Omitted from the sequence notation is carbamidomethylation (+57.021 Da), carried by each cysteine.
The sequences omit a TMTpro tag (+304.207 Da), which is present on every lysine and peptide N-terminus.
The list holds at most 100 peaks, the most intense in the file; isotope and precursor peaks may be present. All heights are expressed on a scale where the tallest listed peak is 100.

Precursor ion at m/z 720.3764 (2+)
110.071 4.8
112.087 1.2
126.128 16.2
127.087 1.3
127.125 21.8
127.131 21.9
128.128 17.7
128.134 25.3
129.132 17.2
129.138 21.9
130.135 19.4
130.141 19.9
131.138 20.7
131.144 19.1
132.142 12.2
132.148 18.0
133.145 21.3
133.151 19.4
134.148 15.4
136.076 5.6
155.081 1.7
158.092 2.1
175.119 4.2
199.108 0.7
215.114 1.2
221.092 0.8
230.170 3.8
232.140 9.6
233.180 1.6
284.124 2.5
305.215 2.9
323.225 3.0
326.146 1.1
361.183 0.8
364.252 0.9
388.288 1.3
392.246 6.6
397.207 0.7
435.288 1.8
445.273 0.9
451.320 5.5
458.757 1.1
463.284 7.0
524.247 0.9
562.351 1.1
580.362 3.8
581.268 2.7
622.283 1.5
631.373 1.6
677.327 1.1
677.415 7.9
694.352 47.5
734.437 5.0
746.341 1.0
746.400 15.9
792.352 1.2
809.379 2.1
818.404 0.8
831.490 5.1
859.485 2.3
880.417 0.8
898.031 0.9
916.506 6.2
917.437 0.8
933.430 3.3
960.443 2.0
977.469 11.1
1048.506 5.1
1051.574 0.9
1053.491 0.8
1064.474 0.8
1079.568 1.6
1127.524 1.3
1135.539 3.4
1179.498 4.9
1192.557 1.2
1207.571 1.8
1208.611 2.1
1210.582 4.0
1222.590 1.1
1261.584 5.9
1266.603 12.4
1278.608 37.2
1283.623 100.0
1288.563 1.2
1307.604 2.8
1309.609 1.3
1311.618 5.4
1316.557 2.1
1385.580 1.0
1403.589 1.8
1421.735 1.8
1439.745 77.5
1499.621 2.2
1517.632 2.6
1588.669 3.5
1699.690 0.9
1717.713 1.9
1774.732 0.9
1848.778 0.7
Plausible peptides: {"SAPADLGYEGR": "99%"}
Formula: C56[13C]7H99N15[15N]2O21
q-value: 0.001
Organism: Rattus norvegicus
Termini: one end was not made by the enzyme
Fragment ions:
parent	1439.745
y6	694.352
reporter	128.134
reporter	129.138
reporter	127.131
reporter	127.125
reporter	133.145
reporter	131.138
reporter	130.141
reporter	133.151
reporter	130.135
reporter	131.144
reporter	132.148
reporter	128.128
reporter	129.132
reporter	126.128
b5	746.400
reporter	134.148
reporter	132.142
y9	977.469
y2	232.140
b2	463.284
b1	392.246
b7	916.506
imm Y	136.076
y10	1048.506
a6	831.490
y1	175.119
whole tag	305.215
y5	581.268
int PAD	284.124
b6	859.485
b9	1208.611
y1-17	158.092
y7	809.379
y9-17	960.443
a2	435.288
b8	1079.568
b4	631.373
imm R-17	112.087
y2-17	215.114
y7-17	792.352
y6-17	677.327
b2-18	445.273
a1	364.252
a8	1051.574
y4	524.247
y3	361.183
y8	880.417
int PADL	397.207

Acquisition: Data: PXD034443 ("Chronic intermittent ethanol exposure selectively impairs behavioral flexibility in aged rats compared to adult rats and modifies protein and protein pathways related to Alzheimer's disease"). This one is from Rattus norvegicus. The sample: material: hippocampus; time: young adult (8 weeks old at start); tmt mix: ethanol gavage and water gavage rats; fraction: 14. For digestion, trypsin was used. Instrument of acquisition: Q Exactive HF.